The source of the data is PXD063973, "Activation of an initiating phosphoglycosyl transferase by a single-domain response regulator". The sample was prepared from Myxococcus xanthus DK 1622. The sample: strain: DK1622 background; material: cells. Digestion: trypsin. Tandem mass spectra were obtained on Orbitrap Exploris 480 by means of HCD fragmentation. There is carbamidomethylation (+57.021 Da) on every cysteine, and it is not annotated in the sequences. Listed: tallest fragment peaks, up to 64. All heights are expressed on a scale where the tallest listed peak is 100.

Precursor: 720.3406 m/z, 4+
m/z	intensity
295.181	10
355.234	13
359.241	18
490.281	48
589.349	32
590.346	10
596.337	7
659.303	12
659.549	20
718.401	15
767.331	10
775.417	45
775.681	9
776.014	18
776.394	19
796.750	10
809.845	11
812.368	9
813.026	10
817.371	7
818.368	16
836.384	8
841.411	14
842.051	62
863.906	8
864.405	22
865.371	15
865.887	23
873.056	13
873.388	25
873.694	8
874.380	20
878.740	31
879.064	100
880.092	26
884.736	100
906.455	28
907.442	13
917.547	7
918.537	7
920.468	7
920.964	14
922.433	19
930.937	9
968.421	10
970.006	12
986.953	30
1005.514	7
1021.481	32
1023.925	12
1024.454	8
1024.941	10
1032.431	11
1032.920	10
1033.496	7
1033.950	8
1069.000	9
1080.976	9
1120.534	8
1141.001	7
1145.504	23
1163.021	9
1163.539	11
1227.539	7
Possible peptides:
1. LIQAQSTAAMLTTFNEVDMGEVMALR and a potassium ion in place of a proton (+37.956 Da), position not fixed by the fragments (confidence 40%)
Measured neutral mass: 2877.333 Da
Fragment matches:
295.181	10	y5^2
355.234	13	b3
359.241	18	y3
490.281	48	y4
589.349	32	y5
590.346	10	unknown
596.337	7	unknown
659.303	12	unknown
659.549	20	unknown
718.401	15	unknown
767.331	10	unknown
775.417	45	y7
775.681	9	unknown
776.014	18	unknown
776.394	19	unknown
796.750	10	unknown
809.845	11	unknown
812.368	9	unknown
813.026	10	unknown
817.371	7	unknown
818.368	16	unknown
836.384	8	unknown
841.411	14	unknown
842.051	62	unknown
863.906	8	unknown
864.405	22	unknown
865.371	15	unknown
865.887	23	unknown
873.056	13	unknown
873.388	25	unknown
873.694	8	unknown
874.380	20	unknown
878.740	31	unknown
879.064	100	unknown
880.092	26	unknown
884.736	100	unknown
906.455	28	y8
907.442	13	unknown
917.547	7	unknown
918.537	7	unknown
920.468	7	unknown
920.964	14	unknown
922.433	19	unknown
930.937	9	unknown
968.421	10	unknown
970.006	12	unknown
986.953	30	unknown
1005.514	7	unknown
1021.481	32	y9
1023.925	12	unknown
1024.454	8	y18-H2O^2
1024.941	10	y18-NH3^2
1032.431	11	unknown
1032.920	10	unknown
1033.496	7	unknown
1033.950	8	unknown
1069.000	9	unknown
1080.976	9	unknown
1120.534	8	unknown
1141.001	7	unknown
1145.504	23	unknown
1163.021	9	y21^2
1163.539	11	unknown
1227.539	7	unknown